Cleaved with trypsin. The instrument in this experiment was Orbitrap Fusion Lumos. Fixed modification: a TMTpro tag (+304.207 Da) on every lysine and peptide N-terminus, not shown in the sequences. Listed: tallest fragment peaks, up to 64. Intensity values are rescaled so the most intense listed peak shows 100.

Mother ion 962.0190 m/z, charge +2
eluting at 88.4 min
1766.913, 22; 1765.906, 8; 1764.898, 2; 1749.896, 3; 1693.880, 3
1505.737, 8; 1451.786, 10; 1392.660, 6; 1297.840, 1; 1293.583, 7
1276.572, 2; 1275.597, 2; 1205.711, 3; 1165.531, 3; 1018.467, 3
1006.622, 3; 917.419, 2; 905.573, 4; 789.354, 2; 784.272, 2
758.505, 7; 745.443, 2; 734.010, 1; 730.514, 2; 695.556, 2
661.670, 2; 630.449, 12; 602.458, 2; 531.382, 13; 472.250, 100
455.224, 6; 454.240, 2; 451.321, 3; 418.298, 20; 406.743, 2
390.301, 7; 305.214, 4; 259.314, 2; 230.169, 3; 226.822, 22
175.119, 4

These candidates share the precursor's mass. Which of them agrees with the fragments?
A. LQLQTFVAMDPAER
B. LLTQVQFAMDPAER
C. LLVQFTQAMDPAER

Best fit: C
Compare the matched b and y ions: 7 for A, 9 for B and 17 for C.

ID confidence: 99%
Annotated peaks: 175.119 = y(1) | 305.214 = whole tag | 390.301 = a(1) | 418.298 = b(1) | 454.240 = y(4)-H2O | 455.224 = y(4)-NH3 | 472.250 = y(4) | 531.382 = b(2) | 602.458 = a(3) | 630.449 = b(3) | 730.514 = a(4) | 758.505 = b(4) | 789.354 = y(7) | 905.573 = b(5) | 917.419 = y(8) | 1006.622 = b(6) | 1018.467 = y(9) | 1165.531 = y(10) | 1205.711 = b(8) | 1276.572 = y(11)-NH3 | 1293.583 = y(11) | 1392.660 = y(12) | 1451.786 = b(10) | 1505.737 = y(13)